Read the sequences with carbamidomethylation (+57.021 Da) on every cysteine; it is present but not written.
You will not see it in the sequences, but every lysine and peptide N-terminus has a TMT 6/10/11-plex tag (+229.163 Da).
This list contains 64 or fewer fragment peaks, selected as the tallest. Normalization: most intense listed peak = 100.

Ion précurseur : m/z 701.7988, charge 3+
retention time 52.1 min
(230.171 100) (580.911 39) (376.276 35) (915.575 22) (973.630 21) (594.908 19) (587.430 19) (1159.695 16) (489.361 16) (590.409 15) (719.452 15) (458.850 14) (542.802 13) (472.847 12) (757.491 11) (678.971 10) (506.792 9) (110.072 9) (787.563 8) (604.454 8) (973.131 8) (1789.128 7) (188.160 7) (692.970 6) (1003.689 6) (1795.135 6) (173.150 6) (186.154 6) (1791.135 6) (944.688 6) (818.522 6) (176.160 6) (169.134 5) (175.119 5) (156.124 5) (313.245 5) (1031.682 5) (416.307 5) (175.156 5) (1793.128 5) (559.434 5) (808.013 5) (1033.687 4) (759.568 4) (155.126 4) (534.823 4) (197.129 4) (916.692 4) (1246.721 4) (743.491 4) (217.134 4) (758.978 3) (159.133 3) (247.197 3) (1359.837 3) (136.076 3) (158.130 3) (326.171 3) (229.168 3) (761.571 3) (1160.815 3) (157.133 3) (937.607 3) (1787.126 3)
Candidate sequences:
- KKPFPVETLK (prob. 0.99)
Modifications: only the fixed ones
Formula: C89[13C]16H175N17[15N]4O22
Calculated monoisotopic mass: 2102.3639 Da
Error: +5.1 ppm
Explained intensity: 52%
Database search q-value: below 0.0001
Protein match: Titin (Ttn, A2ASS6)
Position in protein: 8291-8300
Neutral mass: 2102.375 Da
Explained peaks:
230.171 tag ion
326.171 int. PVE
376.276 y1
472.847 b2^2
489.361 y2
559.434 a1
587.430 b1
590.409 y3
594.908 b4^2
692.970 b6^2
719.452 y4
757.491 b7^2
758.978 y9^2
808.013 b8^2
818.522 y5
915.575 y6
916.692 a2
944.688 b2
1159.695 y8

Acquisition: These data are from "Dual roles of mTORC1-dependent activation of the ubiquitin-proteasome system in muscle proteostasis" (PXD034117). Sample from Mus musculus. Digestion of the proteins employed trypsin. Run on Q Exactive HF.